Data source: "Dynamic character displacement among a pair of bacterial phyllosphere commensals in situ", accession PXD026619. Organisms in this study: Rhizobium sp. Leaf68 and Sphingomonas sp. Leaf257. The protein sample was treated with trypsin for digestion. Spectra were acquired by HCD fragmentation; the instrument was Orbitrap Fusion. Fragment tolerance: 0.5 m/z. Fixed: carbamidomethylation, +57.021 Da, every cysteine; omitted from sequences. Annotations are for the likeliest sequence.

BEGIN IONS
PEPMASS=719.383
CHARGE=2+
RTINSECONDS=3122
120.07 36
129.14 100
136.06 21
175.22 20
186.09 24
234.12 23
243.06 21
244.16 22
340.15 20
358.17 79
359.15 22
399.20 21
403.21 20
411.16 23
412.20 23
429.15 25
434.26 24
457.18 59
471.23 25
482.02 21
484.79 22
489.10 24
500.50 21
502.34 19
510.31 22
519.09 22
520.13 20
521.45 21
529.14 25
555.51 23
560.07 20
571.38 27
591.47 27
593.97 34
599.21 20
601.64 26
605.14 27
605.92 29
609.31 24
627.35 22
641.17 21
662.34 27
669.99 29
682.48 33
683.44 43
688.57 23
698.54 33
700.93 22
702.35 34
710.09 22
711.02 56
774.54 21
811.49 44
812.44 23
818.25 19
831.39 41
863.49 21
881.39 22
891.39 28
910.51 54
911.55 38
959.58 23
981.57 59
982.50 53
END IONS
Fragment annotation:
ion	m/z
y1-18	129.14
b4	358.17
b5	457.18
y9	981.57
y8	910.51
y7	811.49
y8 13C	911.55
F immonium	120.07
y6	682.48
y12^2	662.34
b7-18	609.31
y4	434.26
y7 13C	812.44
y2	234.12
b7	627.35
b4 13C	359.15
b6-18	510.31
b3	243.06
b4-18	340.15
Sequences that fit:
1. GGKDVAVEFTSLSK - 99%
Mods: none
Molecular formula: C63H104N16O22
Calculated mass: 1436.7511 Da
Backbone bonds with an ion: 9 of 13
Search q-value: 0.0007
Measured neutral mass: 1436.751 Da